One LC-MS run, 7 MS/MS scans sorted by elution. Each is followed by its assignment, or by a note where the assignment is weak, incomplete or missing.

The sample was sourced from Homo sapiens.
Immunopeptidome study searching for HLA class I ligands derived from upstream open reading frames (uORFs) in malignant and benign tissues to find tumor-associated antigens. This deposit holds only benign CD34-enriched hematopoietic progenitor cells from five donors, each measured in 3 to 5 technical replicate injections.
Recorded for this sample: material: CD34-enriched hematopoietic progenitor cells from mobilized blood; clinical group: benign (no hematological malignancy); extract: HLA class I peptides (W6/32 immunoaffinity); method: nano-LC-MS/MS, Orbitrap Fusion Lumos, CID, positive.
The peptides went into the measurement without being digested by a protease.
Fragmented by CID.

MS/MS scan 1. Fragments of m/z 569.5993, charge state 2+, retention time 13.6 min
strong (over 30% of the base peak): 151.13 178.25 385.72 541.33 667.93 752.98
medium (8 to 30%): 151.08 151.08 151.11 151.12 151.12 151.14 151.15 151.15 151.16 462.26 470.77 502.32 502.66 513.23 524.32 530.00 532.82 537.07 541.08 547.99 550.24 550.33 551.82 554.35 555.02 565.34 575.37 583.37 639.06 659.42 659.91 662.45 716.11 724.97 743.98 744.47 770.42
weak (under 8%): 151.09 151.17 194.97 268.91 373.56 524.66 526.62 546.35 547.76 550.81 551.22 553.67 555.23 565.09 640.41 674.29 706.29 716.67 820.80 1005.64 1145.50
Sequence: not identified

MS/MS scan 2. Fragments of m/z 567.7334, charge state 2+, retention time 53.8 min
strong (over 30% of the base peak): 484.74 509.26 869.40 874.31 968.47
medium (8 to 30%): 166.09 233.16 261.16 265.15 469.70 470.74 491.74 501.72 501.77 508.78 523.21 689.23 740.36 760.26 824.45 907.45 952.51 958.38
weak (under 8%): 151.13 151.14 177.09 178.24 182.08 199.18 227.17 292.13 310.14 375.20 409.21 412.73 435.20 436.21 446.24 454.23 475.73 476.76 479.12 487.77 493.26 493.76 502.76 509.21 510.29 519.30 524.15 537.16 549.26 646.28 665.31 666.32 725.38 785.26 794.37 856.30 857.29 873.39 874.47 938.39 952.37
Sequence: no confident match

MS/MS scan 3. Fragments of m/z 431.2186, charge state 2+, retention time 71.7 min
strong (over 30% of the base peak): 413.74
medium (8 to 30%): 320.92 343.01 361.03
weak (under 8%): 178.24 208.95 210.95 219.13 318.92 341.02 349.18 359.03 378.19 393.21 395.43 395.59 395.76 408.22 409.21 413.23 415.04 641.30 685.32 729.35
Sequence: none found

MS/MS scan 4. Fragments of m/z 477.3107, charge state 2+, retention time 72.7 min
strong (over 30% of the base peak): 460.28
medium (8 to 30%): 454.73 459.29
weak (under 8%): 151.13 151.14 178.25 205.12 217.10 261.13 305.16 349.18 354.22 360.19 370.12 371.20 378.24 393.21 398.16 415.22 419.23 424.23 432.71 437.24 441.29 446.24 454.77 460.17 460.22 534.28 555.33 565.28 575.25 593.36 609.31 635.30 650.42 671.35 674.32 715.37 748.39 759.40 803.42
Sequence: no reliable match

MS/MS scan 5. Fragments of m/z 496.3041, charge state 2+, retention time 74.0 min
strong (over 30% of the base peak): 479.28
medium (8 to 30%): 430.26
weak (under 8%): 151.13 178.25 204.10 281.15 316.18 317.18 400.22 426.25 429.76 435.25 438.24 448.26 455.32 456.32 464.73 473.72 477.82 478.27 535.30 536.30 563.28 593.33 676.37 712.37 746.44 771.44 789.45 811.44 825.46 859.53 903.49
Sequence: not identified

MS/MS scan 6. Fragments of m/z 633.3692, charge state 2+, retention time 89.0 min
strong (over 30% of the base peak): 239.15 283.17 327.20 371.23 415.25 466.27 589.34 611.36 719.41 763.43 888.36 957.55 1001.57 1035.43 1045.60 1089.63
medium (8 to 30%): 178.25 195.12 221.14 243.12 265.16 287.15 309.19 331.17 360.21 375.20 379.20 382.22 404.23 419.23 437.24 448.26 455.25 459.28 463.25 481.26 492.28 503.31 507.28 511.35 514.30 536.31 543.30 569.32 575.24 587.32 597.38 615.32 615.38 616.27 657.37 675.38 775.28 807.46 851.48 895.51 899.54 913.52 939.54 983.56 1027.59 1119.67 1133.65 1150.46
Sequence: none found

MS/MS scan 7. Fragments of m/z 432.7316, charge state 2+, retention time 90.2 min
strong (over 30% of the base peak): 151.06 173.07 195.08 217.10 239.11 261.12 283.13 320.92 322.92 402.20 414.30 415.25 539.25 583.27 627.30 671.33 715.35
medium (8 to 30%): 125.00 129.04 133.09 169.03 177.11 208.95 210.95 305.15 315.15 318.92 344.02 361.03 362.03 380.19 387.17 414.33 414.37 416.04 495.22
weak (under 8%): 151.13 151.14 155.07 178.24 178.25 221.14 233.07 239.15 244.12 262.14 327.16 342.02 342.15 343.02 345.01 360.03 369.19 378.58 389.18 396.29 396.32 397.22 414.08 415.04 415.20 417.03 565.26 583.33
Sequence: no confident match